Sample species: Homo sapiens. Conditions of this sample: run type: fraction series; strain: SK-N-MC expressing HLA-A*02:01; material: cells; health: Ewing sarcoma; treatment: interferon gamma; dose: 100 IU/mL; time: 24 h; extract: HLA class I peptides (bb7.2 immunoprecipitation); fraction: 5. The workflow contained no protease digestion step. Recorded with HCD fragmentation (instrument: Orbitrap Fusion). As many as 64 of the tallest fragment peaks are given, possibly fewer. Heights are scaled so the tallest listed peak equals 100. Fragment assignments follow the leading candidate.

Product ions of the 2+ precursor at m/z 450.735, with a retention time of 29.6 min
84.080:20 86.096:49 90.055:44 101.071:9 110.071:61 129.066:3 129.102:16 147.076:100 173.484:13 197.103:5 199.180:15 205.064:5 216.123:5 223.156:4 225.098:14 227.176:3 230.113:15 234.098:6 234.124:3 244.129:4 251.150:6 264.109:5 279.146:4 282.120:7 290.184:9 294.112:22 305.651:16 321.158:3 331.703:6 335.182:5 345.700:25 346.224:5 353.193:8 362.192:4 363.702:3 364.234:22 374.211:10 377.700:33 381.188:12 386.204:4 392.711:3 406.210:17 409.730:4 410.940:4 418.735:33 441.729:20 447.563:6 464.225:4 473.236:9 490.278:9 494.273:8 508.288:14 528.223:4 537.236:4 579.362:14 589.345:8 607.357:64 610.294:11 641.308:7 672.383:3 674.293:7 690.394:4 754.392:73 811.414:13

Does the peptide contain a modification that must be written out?
Affirmative: oxidation on M7.

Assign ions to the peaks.
90.055 is y1 | 147.076 is y2 | 294.112 is y3 | 537.236 is y6 | 674.293 is y7 | 227.176 is b2 | 364.234 is b3 | 508.288 is b5 | 607.357 is b6 | 754.392 is b7 | 377.700 is b7^2 | 811.414 is b8 | 406.210 is b8^2 | 129.066 is y2-18 | 230.113 is y3-64 | 386.204 is y5-64 | 473.236 is y6-64 | 610.294 is y7-64 | 346.224 is b3-18 | 490.278 is b5-18 | 589.345 is b6-18 | 690.394 is b7-64 | 199.180 is a2 | 579.362 is a6 | 418.735 is p-64^2 | 441.729 is p-18^2 | 197.103 is int HS-28 | 205.064 is int M[Oxidation]G | 223.156 is int LH-28 | 225.098 is int HS | 244.129 is int SGV | 251.150 is int LH | 264.109 is int HSG-18 | 282.120 is int HSG | 381.188 is int HSGV | 86.096 is imm. L/I | 110.071 is imm. H

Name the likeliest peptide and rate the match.
LLHSGVM[Oxidation]GA [99%]